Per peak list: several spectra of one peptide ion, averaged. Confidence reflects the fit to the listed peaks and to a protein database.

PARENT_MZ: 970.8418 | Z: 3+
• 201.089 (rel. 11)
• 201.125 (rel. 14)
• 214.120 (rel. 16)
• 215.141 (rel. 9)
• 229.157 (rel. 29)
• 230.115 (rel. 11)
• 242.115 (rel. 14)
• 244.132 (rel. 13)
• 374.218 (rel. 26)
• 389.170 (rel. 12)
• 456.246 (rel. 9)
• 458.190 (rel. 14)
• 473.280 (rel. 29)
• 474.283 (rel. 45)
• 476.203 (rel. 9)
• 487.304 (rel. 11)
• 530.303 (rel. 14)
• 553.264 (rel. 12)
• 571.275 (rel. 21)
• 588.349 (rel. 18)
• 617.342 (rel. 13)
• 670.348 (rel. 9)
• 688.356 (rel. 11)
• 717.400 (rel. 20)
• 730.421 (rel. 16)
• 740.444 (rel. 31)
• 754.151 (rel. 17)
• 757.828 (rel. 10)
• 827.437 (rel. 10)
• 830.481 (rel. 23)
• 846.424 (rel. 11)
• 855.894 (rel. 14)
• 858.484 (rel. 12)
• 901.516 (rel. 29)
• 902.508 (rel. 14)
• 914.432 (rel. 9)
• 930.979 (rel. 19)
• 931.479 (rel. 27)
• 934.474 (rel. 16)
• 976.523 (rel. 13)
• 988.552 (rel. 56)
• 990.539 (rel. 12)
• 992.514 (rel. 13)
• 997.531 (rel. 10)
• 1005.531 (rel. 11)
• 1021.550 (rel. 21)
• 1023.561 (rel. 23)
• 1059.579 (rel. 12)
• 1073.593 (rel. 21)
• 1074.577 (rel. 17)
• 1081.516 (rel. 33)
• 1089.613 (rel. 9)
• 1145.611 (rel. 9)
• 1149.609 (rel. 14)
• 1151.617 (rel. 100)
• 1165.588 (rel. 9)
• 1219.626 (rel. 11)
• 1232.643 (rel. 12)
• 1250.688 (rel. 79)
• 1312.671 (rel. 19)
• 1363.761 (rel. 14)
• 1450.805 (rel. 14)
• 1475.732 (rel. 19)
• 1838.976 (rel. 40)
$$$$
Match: NVLELAQQQGLQIYYQYQLQNLSR (prob. 90%)
Bonds covered: 9 of 23
From protein: tRNA 5-methylaminomethyl-2-thiouridine biosynthesis bifunctional protein MnmC (mnmC, P77182)
Position in protein: 414-437
Organism: Escherichia coli
Ion assignments: y5 at 617.342, y6 +L at 730.421, y7 +Q at 858.484, y8 +Y at 1021.550, y9 +Q at 1149.609, y10 +Y at 1312.671, y11 +Y at 1475.732, b2 +NV at 214.120, b4 +LE at 456.246, y20-NH3++ at 1219.626

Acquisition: organism=Escherichia coli. Acquired with HCD fragmentation.